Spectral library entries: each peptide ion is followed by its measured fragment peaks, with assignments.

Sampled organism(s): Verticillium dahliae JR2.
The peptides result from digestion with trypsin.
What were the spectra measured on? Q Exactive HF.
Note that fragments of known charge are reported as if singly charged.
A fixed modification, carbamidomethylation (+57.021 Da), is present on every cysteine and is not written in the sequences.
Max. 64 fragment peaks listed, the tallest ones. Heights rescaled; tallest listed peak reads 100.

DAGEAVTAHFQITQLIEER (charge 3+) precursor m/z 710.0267
159.077 73 a2
159.091 4
170.045 6
175.119 10 y1
187.072 63 b2
201.087 6 EA internal
209.104 6 AH internal
213.124 11
231.098 5
233.166 5
244.093 24 b3
258.109 25 AGE internal
258.145 28
285.135 9 HF internal
304.162 19 y2
310.151 8 TAH internal
328.185 10
342.199 9
345.140 5 a4
355.123 6 b4-18
373.135 11 b4
409.216 8 VTAH internal
433.204 16 y3
444.174 9 b5
452.262 5
468.245 7
480.259 8
486.257 10
546.288 21 y4
561.230 11
585.276 6
599.339 10
627.329 6
659.374 22 y5
666.324 5
707.340 100
707.875 15
742.901 5 y12(2+)
755.385 8
770.402 4 y6-17
787.429 17 y6
820.421 21
888.481 44 y7
933.501 12
1001.565 25 y8
1048.531 27
1112.577 4
1127.510 7 b11
1129.623 42 y9
1161.613 16
1276.691 55 y10
1395.719 11
1413.736 23
1484.781 6 y12
1585.840 37 y13
1666.880 5 y14-18
1679.010 8
1684.902 34 y14
1738.919 7 y15-17
1755.941 65 y15
1792.077 11
1884.976 7 y16
1923.978 7 y17-18
1942.003 50 y17
ID confidence: confident

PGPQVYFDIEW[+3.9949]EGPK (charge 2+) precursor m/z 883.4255
127.087 6 a2
129.102 6 y1-18
136.076 6 immonium Y
147.113 5 y1
155.082 16 b2
175.119 1
183.113 2
198.124 7 PQ-28 internal
200.140 3 QV-28 internal
224.743 1
226.119 42 PQ internal
226.155 4 y2-18
228.134 3 QV internal
244.165 11 y2
252.134 3 b3
269.160 10
283.141 16 GPQ internal
283.175 1 y3-18
297.191 4
301.187 37 y3
308.160 1
325.186 21 PQV internal
335.171 8
337.187 2
352.197 11 a4
354.216 6
363.165 4 b4-17
365.180 3
380.194 54 b4
412.218 3 y4-18
426.166 4 YFD internal
430.230 11 y4
434.239 3
451.266 24 a5
460.252 5
462.234 11 b5-17
479.262 30 b5
488.249 3 PQVY internal
545.269 3
603.280 7 y5-17
614.332 7 a6
620.305 17 y5
625.293 2 b6-17
642.326 10 b6
731.351 3
749.346 19 y6
789.385 4 b7
807.395 4
809.387 3
862.434 23 y7
904.429 5 b8
905.415 2
977.459 23 y8
1124.525 49 y9
1269.568 3 y10-18
1287.589 100 y10
1386.656 41 y11
1497.678 7 y12-17
1514.710 5 y12
1594.734 5 y13-17
1611.763 10 y13
1668.759 3
1669.787 2
1766.847 31
ID confidence: fairly confident

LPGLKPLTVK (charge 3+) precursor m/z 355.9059
84.002 1
84.081 18 immonium K-17
86.097 65 immonium L/I
91.058 8
98.060 1
110.072 1
115.087 1
127.087 3 PG-28 internal
129.103 52 y1-18
130.087 16 y1-17
136.076 1
143.118 6
147.113 25 y1
155.082 20 PG internal
173.129 2
183.149 9 a2
211.144 5 b2
240.170 2 a3
242.187 5 LK internal
246.182 6 y2
247.160 2
249.186 3
268.166 12 b3
285.009 4
286.010 10
289.706 7
294.181 3 PLT-18 internal
303.020 2
304.020 5
312.190 5 PLT internal
337.895 3
340.230 4
343.235 4 y6(2+)
347.229 11 y3
373.915 3
374.082 6
389.764 3
393.254 2
396.261 9 PGLK internal
411.261 4 PLTV internal
419.281 1 y8-18(2+)
429.283 1
460.316 4 y4
467.809 3 y9-18(2+)
476.308 1
500.354 1
509.346 1 b5
539.354 5 y5-18
557.368 38 y5
685.460 10 y6
689.434 9
707.450 4
709.460 2
760.509 4
798.545 3 y7
806.518 1
855.559 7
855.568 27 y8
952.619 100 y9
ID confidence: confident

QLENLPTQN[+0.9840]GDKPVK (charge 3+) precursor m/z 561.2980
129.066 2
129.102 20 y1-18
130.086 6 y1-17
131.082 3
136.075 2
141.102 5
143.119 3
147.113 9 y1
169.097 6
171.113 4
175.120 4
181.098 3
197.129 14
199.107 4
200.140 5
204.134 3
214.156 6 a2
224.140 2 b2-18
225.124 4 b2-17
226.082 3
242.150 3 b2
244.093 9
258.145 3
276.156 2
309.157 3 PTQ-18 internal
322.191 2 y6(2+)
327.167 1 PTQ internal
343.234 9 y3
354.166 3 b3-17
357.176 2 LEN internal
379.707 3 y7(2+)
434.730 2 y8-18(2+)
438.185 3
467.225 8 b4-18
468.212 5 b4-17
471.331 7 y4
485.243 2 b4
494.258 2 y9(2+)
499.305 6
552.303 8
570.344 6
580.309 12 b5-18
581.297 9 b5-17
598.323 6 b5
643.378 6 y6
682.432 2
683.427 9
756.438 3
758.403 21 y7
795.359 1
845.456 3
869.432 7 y8-17
869.442 4
886.466 3 y8
974.496 5
987.511 5 y9
1066.554 8 y10-18
1084.564 30 y10
1120.608 100
1185.627 4
1256.665 10
1355.730 10
1426.766 8
1523.829 5
ID confidence: confident